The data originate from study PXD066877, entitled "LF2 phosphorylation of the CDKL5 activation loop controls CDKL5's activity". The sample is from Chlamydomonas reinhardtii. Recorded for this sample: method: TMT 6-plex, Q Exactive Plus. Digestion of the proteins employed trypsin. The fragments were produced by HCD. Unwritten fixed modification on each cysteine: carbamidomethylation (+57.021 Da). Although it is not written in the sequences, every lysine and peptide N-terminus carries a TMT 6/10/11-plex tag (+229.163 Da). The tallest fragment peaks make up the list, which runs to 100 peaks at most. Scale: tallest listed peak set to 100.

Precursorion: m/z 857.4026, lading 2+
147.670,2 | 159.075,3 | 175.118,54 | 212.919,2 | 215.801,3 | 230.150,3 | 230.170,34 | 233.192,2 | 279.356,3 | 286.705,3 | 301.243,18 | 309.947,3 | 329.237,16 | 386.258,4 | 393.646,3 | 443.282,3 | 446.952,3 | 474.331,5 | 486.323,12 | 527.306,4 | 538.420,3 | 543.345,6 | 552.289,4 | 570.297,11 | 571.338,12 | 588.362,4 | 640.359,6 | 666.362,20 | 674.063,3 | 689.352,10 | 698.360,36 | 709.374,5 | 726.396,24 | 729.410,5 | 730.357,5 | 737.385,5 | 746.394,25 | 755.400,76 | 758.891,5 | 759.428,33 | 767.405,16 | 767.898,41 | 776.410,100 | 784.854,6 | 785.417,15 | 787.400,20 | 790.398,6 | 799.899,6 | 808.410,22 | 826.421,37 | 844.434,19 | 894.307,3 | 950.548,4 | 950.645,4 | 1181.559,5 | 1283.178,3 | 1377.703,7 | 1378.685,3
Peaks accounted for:
175.12  y_1
329.24  b_1
386.26  b_2
443.28  b_3
571.34  b_4
729.41  b_6
844.43  b_7
640.36  b_5-18
826.42  b_7-18
301.24  a_1
543.35  a_4
808.41  precursor-98^2
230.17  tag ion
Proposed sequence: VGGQSADGGM(ox)PT(ph)RR (moderate, 80%) / VGGQS(ph)ADGGM(ox)PTRR (very low, 20%)
From protein: Uncharacterized protein (CHLRE_04g216000v5, A0A2K3DTQ6)
Residues: 422-435
Organism: Chlamydomonas reinhardtii
Neutral mass: 1712.791 Da